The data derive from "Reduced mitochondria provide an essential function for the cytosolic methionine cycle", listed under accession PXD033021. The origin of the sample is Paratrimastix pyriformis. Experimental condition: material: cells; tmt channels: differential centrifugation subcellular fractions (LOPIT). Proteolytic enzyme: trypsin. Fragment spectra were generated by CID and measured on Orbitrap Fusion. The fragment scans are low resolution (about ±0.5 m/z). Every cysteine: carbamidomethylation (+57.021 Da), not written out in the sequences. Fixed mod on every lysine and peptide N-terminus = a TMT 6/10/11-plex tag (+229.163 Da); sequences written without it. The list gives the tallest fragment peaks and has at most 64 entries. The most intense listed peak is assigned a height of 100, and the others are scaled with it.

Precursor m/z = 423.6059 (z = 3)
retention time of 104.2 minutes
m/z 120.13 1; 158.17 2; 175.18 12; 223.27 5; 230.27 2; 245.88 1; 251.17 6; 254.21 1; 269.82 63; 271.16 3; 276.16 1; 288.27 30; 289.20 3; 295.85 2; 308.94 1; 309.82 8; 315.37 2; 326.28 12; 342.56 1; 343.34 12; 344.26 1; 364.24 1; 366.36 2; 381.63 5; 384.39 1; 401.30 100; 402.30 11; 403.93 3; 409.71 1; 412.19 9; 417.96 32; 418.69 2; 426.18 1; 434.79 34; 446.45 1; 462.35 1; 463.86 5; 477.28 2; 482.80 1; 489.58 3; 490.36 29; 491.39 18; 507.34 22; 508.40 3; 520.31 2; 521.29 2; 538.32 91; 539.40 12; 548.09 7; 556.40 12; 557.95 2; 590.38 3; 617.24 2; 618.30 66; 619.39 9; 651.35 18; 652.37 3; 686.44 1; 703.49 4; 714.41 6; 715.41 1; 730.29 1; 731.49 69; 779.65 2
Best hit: LFQLHILR (high)
Modified residues: only the fixed ones; Precursor mass error: -0.7 ppm; Intensity explained: 82%; Backbone bonds with an ion: 7 of 7; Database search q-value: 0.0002; Taxon: Paratrimastix pyriformis
Peaks accounted for:
* 175.18 = y(1)
* 288.27 = y(2)
* 401.30 = y(3)
* 538.32 = y(4)
* 269.82 = y(4)²⁺
* 651.35 = y(5)
* 326.28 = y(5)²⁺
* 463.86 = y(7)²⁺
* 343.34 = b(1)
* 490.36 = b(2)
* 618.30 = b(3)
* 731.49 = b(4)
* 366.36 = b(4)²⁺
* 434.79 = b(5)²⁺
* 548.09 = b(7)²⁺
* 271.16 = y(2)-NH3
* 714.41 = b(4)-NH3
* 590.38 = a(3)
* 417.96 = parent-H2O³⁺
* 402.30 = y(3) isotope
* 539.40 = y(4) isotope
* 619.39 = b(3) isotope
* 652.37 = y(5) isotope
* 715.41 = b(4)-NH3 isotope